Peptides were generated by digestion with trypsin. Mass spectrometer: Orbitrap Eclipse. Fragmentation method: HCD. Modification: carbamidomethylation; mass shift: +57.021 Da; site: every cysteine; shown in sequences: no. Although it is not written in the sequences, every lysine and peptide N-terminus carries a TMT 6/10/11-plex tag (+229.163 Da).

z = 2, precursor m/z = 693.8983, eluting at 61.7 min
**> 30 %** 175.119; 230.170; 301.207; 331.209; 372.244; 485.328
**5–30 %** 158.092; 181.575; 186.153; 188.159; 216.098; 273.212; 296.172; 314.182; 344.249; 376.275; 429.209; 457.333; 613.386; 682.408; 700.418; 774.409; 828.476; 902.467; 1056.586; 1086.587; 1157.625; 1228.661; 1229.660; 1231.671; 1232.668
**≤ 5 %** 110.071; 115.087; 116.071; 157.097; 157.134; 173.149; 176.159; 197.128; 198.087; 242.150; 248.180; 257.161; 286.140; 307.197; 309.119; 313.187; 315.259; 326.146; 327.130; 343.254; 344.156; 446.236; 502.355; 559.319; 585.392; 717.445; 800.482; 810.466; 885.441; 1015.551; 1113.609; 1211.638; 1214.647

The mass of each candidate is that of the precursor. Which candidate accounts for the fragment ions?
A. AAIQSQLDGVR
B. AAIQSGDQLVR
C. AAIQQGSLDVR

A: AAIQSQLDGVR. Ion matches (b and y): 16 for A, 11 for B and 10 for C.

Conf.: very high, 99%
Peak annotations: y1 175.12 | y3 331.21 | y4 446.24 | y5 559.32 | y7 774.41 | y8 902.47 | y9 1015.55 | y10 1086.59 | b1 301.21 | b2 372.24 | b3 485.33 | b4 613.39 | b5 700.42 | b6 828.48 | b8 1056.59 | b9 1113.61 | y1-NH3 158.09 | y2-NH3 257.16 | y3-NH3 314.18 | y4-NH3 429.21 | y8-NH3 885.44 | b5-H2O 682.41 | b6-H2O 810.47 | a1 273.21 | a2 344.25 | a3 457.33 | a4 585.39 | a6 800.48 | internal-GV 157.10 | internal-QS-H2O 198.09 | internal-QS 216.10 | internal-IQ 242.15 | internal-LDG 286.14 | internal-AIQ 313.19 | internal-QSQ-H2O 326.15 | internal-QSQ 344.16 | intact tag 230.17